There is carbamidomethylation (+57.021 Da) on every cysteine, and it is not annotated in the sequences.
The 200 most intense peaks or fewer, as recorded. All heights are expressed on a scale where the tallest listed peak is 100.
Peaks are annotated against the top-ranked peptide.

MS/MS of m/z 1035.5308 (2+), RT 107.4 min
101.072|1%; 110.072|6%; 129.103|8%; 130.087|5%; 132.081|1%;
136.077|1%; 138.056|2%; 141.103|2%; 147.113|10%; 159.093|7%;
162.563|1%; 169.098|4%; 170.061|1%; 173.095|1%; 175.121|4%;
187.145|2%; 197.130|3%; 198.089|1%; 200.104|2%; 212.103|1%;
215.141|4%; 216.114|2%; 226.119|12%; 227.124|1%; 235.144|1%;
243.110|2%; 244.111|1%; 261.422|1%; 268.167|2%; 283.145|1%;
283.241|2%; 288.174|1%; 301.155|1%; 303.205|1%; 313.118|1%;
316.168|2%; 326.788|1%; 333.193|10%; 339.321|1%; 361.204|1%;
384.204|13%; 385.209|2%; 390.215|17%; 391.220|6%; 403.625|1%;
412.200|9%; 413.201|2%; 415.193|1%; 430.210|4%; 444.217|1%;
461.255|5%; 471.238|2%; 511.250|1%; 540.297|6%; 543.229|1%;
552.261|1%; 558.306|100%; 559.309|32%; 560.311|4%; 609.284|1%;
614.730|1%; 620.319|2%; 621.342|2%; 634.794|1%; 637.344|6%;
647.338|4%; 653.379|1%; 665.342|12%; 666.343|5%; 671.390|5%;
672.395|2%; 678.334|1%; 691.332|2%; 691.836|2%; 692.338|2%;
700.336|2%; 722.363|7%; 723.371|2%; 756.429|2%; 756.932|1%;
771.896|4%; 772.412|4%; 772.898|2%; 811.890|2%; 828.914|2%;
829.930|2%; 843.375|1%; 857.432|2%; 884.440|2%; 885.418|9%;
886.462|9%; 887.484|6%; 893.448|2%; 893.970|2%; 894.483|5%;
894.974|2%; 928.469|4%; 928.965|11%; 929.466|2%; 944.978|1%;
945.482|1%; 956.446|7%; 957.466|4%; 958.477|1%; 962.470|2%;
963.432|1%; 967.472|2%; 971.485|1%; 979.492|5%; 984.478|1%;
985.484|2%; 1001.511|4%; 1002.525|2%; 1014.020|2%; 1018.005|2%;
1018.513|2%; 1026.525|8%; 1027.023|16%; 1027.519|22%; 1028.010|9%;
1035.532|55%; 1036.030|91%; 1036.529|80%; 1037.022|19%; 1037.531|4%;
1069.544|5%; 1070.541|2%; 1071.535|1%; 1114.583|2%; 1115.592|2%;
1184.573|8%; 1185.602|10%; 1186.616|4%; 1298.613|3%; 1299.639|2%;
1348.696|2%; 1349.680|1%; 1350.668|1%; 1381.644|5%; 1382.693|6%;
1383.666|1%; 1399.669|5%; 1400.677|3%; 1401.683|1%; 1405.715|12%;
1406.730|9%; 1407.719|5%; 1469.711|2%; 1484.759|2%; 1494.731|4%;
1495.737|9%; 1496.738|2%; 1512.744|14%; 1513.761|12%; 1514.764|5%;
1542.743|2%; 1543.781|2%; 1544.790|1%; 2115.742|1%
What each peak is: y1+ +K = 147.113, y2+ +W = 333.193, y3+ +G = 390.215, y4+ +A = 461.255, y5+ +P = 558.306, y6+ +L = 671.390, y9+ +DNT = 1001.511, y10+ +L = 1114.583, y12+ +YA = 1348.696, y13+ +G = 1405.715, y14++ +H = 771.896, y15++ +N = 828.914, y17++ +AQ = 928.469, b2+ +IT = 215.141, b6+ = 665.342, b7+ +G = 722.363, b8+ +Y = 885.418, b9+ +A = 956.446, b10+ +L = 1069.544, b11+ +D = 1184.573, b12+ +N = 1298.613, b13+ +T = 1399.669, b13++ = 700.336, b14+ +L = 1512.744, b18++ = 962.470, y1-H2O+ = 129.103, y1-NH3+ = 130.087, y2-NH3+ = 316.168, y4-NH3+ = 444.217, y9-NH3+ = 984.478, y16-NH3++ = 884.440, b2-H2O+ = 197.130, b3-H2O+ = 268.167, b5-NH3+ = 511.250, b6-H2O+ = 647.338, b13-H2O+ = 1381.644, b13-H2O++ = 691.332, b13-NH3++ = 691.836, b14-H2O+ = 1494.731, b14-NH3+ = 1495.737, a2+ = 187.145, a6+ = 637.344, a8+ = 857.432, a14+ = 1484.759, p-H2O++ = 1026.525, p-NH3++ = 1027.023, p++ = 1035.532, int PA-CO = 141.103, int PA = 169.098, int AQ = 200.104, int GW-CO = 216.114, int PAG = 226.119, int QN = 243.110, int GW = 244.111, int TAQ = 301.155, int PAGW = 412.200, int TAQN = 415.193, immonium Q = 101.072, immonium H = 110.072, immonium Y = 136.077, immonium W = 159.093, int PAG M+1 = 227.124, y3+ M+1 = 391.220, int PAGW M+1 = 413.201, y5+ M+1 = 559.309, y5+ M+2 = 560.311, b6+ M+1 = 666.343, y6+ M+1 = 672.395, b13-NH3++ M+1 = 692.338, b7+ M+1 = 723.371, p-NH3++ M+1 = 1027.519, p++ M+1 = 1036.030, p++ M+2 = 1036.529, p++ M+3 = 1037.022, b10+ M+1 = 1070.541, y10+ M+1 = 1115.592, b13+ M+1 = 1400.677, b13+ M+2 = 1401.683, y13+ M+1 = 1406.730, b14-NH3+ M+1 = 1496.738
Sequence: ITAQNHGYALDNTLPAGWK (0.99)
Formula: C93H140N26O28
Monoisotopic mass: 2069.0330 Da
Explained intensity: 77%
Bond coverage: 16 of 18
Protein's organism: Homo sapiens
Order taken from the database: I1-T2, A3-Q4

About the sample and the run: Organism(s): Homo sapiens. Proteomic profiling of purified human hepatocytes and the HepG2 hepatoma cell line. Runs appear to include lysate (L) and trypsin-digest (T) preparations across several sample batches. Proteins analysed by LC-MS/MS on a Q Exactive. Recorded for this sample: method: Q Exactive, LC-MS/MS. The technique used to fragment the peptides was HCD.